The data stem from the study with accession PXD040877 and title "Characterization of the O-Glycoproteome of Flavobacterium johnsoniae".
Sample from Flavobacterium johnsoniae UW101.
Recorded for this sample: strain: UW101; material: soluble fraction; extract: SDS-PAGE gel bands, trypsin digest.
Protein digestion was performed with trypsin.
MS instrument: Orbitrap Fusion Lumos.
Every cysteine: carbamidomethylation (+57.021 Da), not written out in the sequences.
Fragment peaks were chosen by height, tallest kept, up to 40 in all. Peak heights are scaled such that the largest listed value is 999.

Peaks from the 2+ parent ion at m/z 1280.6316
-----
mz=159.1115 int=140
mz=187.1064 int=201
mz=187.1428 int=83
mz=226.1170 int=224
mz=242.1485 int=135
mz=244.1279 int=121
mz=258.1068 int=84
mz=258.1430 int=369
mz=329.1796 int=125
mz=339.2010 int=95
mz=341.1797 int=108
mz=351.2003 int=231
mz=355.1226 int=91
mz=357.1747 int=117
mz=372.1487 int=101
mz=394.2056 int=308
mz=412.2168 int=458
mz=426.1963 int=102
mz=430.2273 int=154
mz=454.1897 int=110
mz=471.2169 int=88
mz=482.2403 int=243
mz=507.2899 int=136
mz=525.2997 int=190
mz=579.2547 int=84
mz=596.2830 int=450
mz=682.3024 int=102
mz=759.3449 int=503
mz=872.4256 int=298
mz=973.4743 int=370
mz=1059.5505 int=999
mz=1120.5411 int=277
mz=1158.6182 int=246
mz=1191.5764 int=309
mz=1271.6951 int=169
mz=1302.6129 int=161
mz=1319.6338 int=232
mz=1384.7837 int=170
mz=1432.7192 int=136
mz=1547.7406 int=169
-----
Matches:
1. SVAATIQENVDIQAFTLYNMGFK [very high, 99%]
Mods: none
Chemical formula: C115H178N28O36S
Protein: prolyl oligopeptidase (Fjoh_1313, A5FKD2)
Residues: 673-695
Stretches of unproven order: S1-V2, I6-V10, G21-K23
Peak identities: a2 159.1115, b2 187.1064, internal AAT-H2O 226.1170, internal IQ 242.1485, internal AAT 244.1279, internal QE 258.1068, b3 258.1430, b4 329.1796, y3 351.2003, internal DIQ 357.1747, internal QEN 372.1487, b5-H2O 412.2168, b5 430.2273, internal QENV 471.2169, y4 482.2403, b6-H2O 525.2997, y5-NH3 579.2547, y5 596.2830, y6 759.3449, y7 872.4256, y8 973.4743, y9 1120.5411, y10 1191.5764, y11-NH3 1302.6129, y11 1319.6338, y12 1432.7192, y13 1547.7406
Likely co-fragmented peptide: IIGEGLTYDDVLLVPNYSNVLPR [z=2] - y9 1059.5505, y10 1158.6182, y11 1271.6951, y12 1384.7837